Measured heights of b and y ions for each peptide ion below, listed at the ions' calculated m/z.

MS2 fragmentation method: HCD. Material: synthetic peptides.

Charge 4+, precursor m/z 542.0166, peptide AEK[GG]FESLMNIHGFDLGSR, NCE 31
175.119; 7.0 = y1
201.087; 20.0 = b2
222.116; 3.0 = b3++
319.172; 13.0 = y3
432.257; 24.0 = y4
443.225; 15.0 = b3
444.720; 40.0 = y8++
501.262; 13.0 = y9++
547.283; 6.0 = y5
558.283; 37.0 = y10++
590.293; 8.0 = b4
623.803; 100.0 = y11++
655.660; 7.0 = y16+++
680.346; 25.0 = y12++
694.352; 7.0 = y6
719.336; 7.0 = b5
723.862; 40.0 = y13++
751.373; 53.0 = y7
788.383; 17.0 = y14++
806.368; 13.0 = b6
861.917; 5.0 = y15++
888.432; 37.0 = y8
919.452; 4.0 = b7
1001.516; 5.0 = y9
1115.559; 6.0 = y10

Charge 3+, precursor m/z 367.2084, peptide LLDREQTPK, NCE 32
147.113; 25.0 = y1
227.175; 3.0 = b2
244.166; 100.0 = y2
345.213; 7.0 = y3
379.711; 21.0 = y6++
437.225; 47.0 = y7++
473.272; 2.0 = y4
493.767; 75.0 = y8++
755.405; 1.0 = b6
873.442; 2.0 = y7

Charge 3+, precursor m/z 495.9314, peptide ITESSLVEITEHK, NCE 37
147.113; 13.0 = y1
215.139; 31.0 = b2
257.635; 2.0 = y4++
284.172; 100.0 = y2
314.177; 2.0 = y5++
344.182; 6.0 = b3
413.214; 21.0 = y3
428.232; 5.0 = y7++
431.214; 2.0 = b4
484.774; 2.0 = y8++
514.262; 59.0 = y4
518.246; 8.0 = b5
571.806; 2.0 = y10++
627.346; 40.0 = y5
631.330; 2.0 = b6
756.389; 58.0 = y6
855.457; 39.0 = y7
968.541; 10.0 = y8
1055.573; 9.0 = y9
1142.605; 14.0 = y10

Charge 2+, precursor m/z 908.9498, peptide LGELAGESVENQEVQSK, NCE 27
171.113; 14.0 = b2
234.145; 24.0 = y2
300.155; 91.0 = b3
362.203; 34.0 = y3
413.239; 28.0 = b4
461.272; 22.0 = y4
484.277; 14.0 = b5
541.298; 5.0 = b6
590.314; 14.0 = y5
670.341; 14.0 = b7
718.373; 9.0 = y6
757.373; 6.0 = b8
759.376; 8.0 = y14++
832.416; 24.0 = y7
961.458; 45.0 = y8
985.484; 5.0 = b10
1060.527; 26.0 = y9
1147.559; 62.0 = y10
1276.602; 17.0 = y11
1333.623; 100.0 = y12
1356.628; 6.0 = b13
1404.660; 48.0 = y13
1517.744; 6.0 = y14

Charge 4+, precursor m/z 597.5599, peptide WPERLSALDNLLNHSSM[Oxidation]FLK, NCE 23
546.779; 3.7 = y9++
660.342; 7.4 = y11++
702.033; 11.1 = y18+++
717.856; 14.8 = y12++
728.365; 7.4 = y6
734.384; 100.0 = y19+++
774.398; 7.4 = y13++
809.917; 3.7 = y14++

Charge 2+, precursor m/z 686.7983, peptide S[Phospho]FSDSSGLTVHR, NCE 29
175.119; 46.0 = y1
312.178; 56.0 = y2
315.074; 23.0 = b2
341.703; 4.0 = y6++
385.219; 4.0 = y7++
402.106; 9.0 = b3
411.246; 30.0 = y3
428.735; 12.0 = y8++
486.249; 10.0 = y9++
512.294; 75.0 = y4
517.133; 4.0 = b4
529.765; 40.0 = y10++
603.299; 17.0 = y11++
625.378; 22.0 = y5
682.399; 74.0 = y6
769.432; 90.0 = y7
856.464; 100.0 = y8
971.490; 75.0 = y9
1058.522; 47.0 = y10
1198.478; 3.0 = b11